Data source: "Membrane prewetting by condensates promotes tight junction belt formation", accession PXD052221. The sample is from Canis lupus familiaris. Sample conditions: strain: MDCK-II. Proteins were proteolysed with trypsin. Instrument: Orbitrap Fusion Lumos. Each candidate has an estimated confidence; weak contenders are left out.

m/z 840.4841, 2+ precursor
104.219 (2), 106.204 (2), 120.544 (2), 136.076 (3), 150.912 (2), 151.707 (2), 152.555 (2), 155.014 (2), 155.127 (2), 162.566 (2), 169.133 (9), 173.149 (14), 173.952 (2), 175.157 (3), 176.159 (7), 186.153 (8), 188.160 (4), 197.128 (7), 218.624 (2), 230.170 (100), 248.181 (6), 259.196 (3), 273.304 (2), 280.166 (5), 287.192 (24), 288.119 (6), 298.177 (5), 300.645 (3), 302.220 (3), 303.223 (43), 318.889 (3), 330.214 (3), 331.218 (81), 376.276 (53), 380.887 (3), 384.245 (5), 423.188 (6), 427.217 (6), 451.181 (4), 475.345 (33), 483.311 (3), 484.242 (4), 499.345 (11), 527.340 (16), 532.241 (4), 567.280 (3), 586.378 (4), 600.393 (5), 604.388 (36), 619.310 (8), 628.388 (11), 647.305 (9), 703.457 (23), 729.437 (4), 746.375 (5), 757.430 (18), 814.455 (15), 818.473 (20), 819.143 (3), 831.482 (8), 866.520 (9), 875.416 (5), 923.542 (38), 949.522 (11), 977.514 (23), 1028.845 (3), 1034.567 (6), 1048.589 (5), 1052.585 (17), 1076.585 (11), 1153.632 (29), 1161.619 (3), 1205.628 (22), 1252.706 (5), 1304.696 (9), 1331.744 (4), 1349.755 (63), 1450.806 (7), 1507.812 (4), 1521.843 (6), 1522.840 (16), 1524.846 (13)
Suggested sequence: [+229.1629]-TPVTEGYVEVK[+229.1629] (0.99)
Chemical formula: C71[13C]8H128N14[15N]2O23
Matched intensity: 77%
Residues the ladder does not order: none
Peak assignments: imm Y at 136.076 | internal-PV-CO at 169.133 | internal-PV at 197.128 | tag ion at 230.170 | internal-PVT-H2O at 280.166 | internal-TEG at 288.119 | internal-PVT at 298.177 | a1 at 303.223 | b1 at 331.218 | y1 at 376.276 | internal-PVTE at 427.217 | internal-TEGY at 451.181 | y2 at 475.345 | internal-PVTEG at 484.242 | a3 at 499.345 | b3 at 527.340 | y3-H2O at 586.378 | a4 at 600.393 | y3 at 604.388 | b4 at 628.388 | internal-PVTEGY at 647.305 | y4 at 703.457 | a5 at 729.437 | b5 at 757.430 | b6 at 814.455 | prec-H2O 2+ at 831.482 | y5 at 866.520 | y6 at 923.542 | a7 at 949.522 | b7 at 977.514 | y7-H2O at 1034.567 | a8 at 1048.589 | y7 at 1052.585 | b8 at 1076.585 | y8 at 1153.632 | b9 at 1205.628 | y9 at 1252.706 | b10 at 1304.696 | y10-H2O at 1331.744 | y10 at 1349.755